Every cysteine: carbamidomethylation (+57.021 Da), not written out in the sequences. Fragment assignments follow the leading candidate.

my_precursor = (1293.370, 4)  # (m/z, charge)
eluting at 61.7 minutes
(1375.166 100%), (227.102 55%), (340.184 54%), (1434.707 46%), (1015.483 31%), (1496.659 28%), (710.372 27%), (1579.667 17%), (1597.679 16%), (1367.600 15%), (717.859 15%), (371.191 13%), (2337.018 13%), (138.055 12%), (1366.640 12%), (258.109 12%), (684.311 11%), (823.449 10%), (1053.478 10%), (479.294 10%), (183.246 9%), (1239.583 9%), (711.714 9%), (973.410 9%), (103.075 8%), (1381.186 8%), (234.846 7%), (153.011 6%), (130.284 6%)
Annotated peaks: -
Peptide call: not identified

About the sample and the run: The biological source of the sample is Homo sapiens. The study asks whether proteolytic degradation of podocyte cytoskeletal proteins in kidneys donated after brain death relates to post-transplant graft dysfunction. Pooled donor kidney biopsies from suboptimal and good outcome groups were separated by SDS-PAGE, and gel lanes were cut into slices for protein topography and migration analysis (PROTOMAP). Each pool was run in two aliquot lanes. The sample: run type: fraction series; material: kidney cortex biopsy, pooled; fraction: gel slice 03. Protein cleavage by trypsin. Spectra from Q Exactive HF.